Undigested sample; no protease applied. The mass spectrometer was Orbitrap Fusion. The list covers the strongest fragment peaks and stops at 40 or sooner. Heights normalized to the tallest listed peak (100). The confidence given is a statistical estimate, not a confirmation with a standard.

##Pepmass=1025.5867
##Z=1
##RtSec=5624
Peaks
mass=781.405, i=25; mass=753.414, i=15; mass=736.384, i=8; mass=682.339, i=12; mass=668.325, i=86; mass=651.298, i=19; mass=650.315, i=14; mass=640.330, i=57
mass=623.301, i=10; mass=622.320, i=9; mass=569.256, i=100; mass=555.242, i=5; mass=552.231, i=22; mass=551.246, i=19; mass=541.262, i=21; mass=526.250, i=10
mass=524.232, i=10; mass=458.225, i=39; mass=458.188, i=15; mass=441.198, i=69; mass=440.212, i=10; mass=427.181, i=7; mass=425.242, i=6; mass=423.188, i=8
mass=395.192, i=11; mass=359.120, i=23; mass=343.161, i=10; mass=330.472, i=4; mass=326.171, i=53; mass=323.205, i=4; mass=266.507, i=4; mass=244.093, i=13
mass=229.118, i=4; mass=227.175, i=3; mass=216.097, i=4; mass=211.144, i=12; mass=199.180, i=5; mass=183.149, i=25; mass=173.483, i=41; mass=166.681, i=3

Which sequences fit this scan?
PLDDQVILL
Conf.: 0.99
Other possibilities: -

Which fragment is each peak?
{"569.256": "b5", "668.325": "b6", "441.198": "b4", "640.330": "a6", "326.171": "b3", "781.405": "b7", "183.149": "a2", "359.120": "internal DDQ", "552.231": "b5-NH3", "541.262": "a5", "551.246": "b5-H2O", "651.298": "b6-NH3", "458.188": "internal DDQV", "753.414": "a7", "650.315": "b6-H2O", "244.093": "internal DQ", "211.144": "b2", "343.161": "internal DQV", "423.188": "b4-H2O", "229.118": "internal LD", "216.097": "internal DQ-CO", "227.175": "y2-H2O"}

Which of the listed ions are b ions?
b2, b3, b4, b5, b6 and b7.

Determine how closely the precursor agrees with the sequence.
Theoretical m/z 1025.5877; mass error -1.0 ppm.

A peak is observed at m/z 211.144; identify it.
mz=211.144; ion=b2; description=the first 2 residues (PL), charge 1+

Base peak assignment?
The identity of the m/z 569.256 peak is b5: the first 5 residues (PLDDQ), charge 1+.